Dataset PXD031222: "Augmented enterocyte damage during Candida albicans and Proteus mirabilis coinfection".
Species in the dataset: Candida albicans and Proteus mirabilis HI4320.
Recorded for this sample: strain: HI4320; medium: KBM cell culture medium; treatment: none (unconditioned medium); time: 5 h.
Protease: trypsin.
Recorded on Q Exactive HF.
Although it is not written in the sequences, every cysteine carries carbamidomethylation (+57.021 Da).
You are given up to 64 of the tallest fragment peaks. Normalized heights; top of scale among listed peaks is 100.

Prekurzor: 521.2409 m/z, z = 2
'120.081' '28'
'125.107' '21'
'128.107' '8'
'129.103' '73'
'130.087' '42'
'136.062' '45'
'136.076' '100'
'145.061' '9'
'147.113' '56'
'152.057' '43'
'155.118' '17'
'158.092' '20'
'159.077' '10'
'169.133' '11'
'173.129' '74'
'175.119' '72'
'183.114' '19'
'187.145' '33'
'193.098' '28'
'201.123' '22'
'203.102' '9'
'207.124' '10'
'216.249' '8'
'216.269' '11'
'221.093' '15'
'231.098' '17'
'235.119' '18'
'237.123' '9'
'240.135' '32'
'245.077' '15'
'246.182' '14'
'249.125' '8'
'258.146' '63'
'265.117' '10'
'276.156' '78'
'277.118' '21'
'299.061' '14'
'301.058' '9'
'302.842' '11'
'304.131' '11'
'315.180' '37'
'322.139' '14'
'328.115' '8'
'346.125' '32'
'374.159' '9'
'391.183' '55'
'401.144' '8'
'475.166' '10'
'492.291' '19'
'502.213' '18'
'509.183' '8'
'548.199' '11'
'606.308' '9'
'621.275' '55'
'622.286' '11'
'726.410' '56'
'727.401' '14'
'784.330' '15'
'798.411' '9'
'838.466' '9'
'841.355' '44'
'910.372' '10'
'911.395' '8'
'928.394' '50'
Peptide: LSGYTEDEK - 0.99
Formula: C44H68N10O19
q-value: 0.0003
Protein's organism: Proteus mirabilis
Annotation:
| m/z | ion |
|---|---|
| 147.113 | y1 +K |
| 276.156 | y2 +E |
| 391.183 | y3 +D |
| 621.275 | y5 +TE |
| 784.330 | y6 +Y |
| 841.355 | y7 +G |
| 928.394 | y8 +S |
| 201.123 | b2 +LS |
| 258.146 | b3 +G |
| 129.103 | y1-H2O |
| 130.087 | y1-NH3 |
| 374.159 | y3-NH3 |
| 502.213 | y4-H2O |
| 910.372 | y8-H2O |
| 183.114 | b2-H2O |
| 240.135 | b3-H2O |
| 173.129 | a2 |
| 145.061 | internal SG |
| 193.098 | internal GY-CO |
| 203.102 | internal TE-CO |
| 221.093 | internal GY |
| 231.098 | internal TE |
| 237.123 | internal YT-CO |
| 245.077 | internal ED |
| 265.117 | internal YT |
| 304.131 | internal GYT-H2O |
| 322.139 | internal GYT |
| 328.115 | internal TED-H2O |
| 346.125 | internal TED |
| 475.166 | internal TEDE |
| 136.076 | Y immonium |